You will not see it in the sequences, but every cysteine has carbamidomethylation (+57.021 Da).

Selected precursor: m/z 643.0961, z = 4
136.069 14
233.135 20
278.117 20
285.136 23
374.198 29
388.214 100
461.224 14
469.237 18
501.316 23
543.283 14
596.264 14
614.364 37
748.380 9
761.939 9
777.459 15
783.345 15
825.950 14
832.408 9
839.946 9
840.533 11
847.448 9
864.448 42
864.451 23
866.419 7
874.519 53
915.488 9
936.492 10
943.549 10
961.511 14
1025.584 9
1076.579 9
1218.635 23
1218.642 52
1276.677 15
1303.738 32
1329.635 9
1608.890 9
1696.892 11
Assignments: y(4) = 388.214, y(5) +I = 501.316, y(7) +YI = 777.459, y(8) +P = 874.519, y(15) = 1608.890, b(2) +HF = 285.136, b(7) = 864.448, b(8) +P = 961.511, b(11) +SLG = 1218.635, y(9)-H2O = 943.549
Matches: {"HFILTHDPSLGIYNSPYIIPGSK": "90%"}
Mods: none | Monoisotopic mass: 2568.3377 Da | Intensity explained: 41% | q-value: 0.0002 | Species: Mus musculus | Order taken from the database: H1-F2, I3-D7, S9-G11, I12-S15, Y17-I18, P20-K23

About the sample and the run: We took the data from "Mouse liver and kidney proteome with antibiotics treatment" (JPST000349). The sample comes from Mus musculus. Peptides were generated by digestion with trypsin. The experiment used TripleTOF 5600 as its mass spectrometer.